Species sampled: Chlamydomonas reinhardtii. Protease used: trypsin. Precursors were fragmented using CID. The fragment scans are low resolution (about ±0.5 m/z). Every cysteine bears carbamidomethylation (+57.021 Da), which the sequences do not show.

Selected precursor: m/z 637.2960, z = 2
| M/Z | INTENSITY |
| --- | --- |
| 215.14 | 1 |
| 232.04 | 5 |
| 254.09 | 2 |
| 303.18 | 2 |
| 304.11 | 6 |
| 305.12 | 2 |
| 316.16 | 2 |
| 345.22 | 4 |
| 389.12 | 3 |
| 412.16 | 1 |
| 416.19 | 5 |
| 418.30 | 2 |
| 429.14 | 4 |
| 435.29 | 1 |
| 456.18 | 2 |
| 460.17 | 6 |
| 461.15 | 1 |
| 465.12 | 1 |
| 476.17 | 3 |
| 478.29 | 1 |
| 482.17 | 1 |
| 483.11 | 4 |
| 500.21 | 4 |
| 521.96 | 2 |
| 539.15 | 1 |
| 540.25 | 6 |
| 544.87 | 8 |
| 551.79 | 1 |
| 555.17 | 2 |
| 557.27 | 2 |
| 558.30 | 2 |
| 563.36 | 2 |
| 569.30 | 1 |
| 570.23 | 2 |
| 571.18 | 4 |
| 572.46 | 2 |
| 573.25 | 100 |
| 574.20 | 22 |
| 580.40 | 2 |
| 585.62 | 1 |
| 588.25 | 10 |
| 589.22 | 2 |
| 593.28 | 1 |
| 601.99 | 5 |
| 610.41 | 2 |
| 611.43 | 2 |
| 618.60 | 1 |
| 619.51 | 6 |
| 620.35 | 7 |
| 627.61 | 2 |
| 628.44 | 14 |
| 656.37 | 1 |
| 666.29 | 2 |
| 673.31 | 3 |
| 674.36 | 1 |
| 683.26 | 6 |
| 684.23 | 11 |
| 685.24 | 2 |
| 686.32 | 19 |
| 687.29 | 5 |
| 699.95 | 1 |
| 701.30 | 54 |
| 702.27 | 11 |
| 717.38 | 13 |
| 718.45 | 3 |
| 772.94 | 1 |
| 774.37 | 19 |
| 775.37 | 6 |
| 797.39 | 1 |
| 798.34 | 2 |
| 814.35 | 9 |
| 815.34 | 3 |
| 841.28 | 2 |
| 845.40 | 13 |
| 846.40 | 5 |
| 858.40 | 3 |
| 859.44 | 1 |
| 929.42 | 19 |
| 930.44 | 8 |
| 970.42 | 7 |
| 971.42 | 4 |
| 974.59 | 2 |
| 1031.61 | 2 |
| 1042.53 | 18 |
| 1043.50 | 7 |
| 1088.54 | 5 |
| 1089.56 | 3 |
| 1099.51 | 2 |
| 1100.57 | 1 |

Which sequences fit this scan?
{"ACLDQLPGDER": "99%"}

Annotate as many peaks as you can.
- y2, 304.11
- y4, 476.17
- y5, 573.25
- y6, 686.32
- y7, 814.35
- y8, 929.42
- y9, 1042.53
- b2, 232.04
- b3, 345.22
- b4, 460.17
- b5, 588.25
- b6, 701.30
- b9, 970.42
- b10, 1099.51
- b5-NH3, 571.18
- b6-H2O, 683.26
- b6-NH3, 684.23
- a6, 673.31
- prec-H2O++, 628.44
- b4 M+1, 461.15
- y5 M+1, 574.20
- b5 M+1, 589.22
- b6-NH3 M+1, 685.24
- y6 M+1, 687.29
- b6 M+1, 702.27
- y7 M+1, 815.34
- y8 M+1, 930.44
- b9 M+1, 971.42
- y9 M+1, 1043.50
- b10 M+1, 1100.57

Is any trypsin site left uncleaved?
No.

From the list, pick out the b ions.
b2, b3, b4, b5, b6, b9 and b10.